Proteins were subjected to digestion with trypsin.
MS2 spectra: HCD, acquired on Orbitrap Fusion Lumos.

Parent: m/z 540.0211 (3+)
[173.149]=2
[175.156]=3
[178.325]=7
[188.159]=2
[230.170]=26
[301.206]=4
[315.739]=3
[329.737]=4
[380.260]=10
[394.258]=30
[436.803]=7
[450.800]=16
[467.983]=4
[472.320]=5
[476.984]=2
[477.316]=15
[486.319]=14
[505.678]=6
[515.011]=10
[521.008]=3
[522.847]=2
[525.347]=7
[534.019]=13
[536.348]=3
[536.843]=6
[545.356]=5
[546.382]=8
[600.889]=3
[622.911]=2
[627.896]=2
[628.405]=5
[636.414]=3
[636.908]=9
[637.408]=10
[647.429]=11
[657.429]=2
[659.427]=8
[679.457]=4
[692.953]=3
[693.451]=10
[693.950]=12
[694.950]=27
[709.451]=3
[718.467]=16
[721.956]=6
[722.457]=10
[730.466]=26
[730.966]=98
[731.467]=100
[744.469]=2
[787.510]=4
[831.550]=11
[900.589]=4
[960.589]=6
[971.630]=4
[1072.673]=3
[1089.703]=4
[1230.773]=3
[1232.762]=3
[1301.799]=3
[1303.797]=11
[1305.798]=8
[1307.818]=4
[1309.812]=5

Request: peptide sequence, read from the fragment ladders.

For the precursor at m/z 540.0211 in charge state 3+, the neutral mass is 1617.041 Da.

y ladder, starting at 19.018 for water plus a proton, read from the C-terminus:
y 546.382: +527.364 = a gap (residues unknown)
y 647.429: +101.047 = T
y 718.467: +71.038 = A
y 831.550: +113.083 = L/I
y 960.589: +129.039 = E
Remaining mass between the last y ion and MH+: 657.46 = perhaps A + K(+229.16), after taking off the terminal +229.16 (order unknown)

b series, read from the N-terminus, beginning at a proton (1.007):
b1 301.206: +300.199 = A with the terminal +229.16
b3 787.510: +486.304 = perhaps E + K(+229.16) (order unknown)
b4 900.589: +113.079 = L/I
b5 971.630: +71.041 = A
b6 1072.673: +101.043 = T
Final b -> MH+ less water: 527.37 = a gap (residues unknown)

b 301.206 plus y 960.589 differs from the neutral mass plus two protons by 357.26 = K(+229.16)

Result: [TMT6plex]-AK[TMT6plex]ELAT[527.364 Da], incomplete where a mass is shown. L stands for leucine or isoleucine, which have the same mass.

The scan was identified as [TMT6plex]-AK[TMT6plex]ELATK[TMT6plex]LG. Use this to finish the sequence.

Gap 527.364 -> K[TMT6plex]LG (527.363)
Calculated mass 1617.043 Da; observed 1617.041 Da.

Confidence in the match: near certain, 99%
Identified fragments:
- whole tag, 230.17
- b1+, 301.21
- b2++, 329.74
- b3++, 394.26
- b4++, 450.80
- b5-H2O++, 477.32
- b5++, 486.32
- precursor-H2O+++, 534.02
- b6++, 536.84
- y3+, 546.38
- y4+, 647.43
- y8++, 659.43
- y5+, 718.47
- b3+, 787.51
- y6+, 831.55
- b4+, 900.59
- y7+, 960.59
- b5+, 971.63
- b6+, 1072.67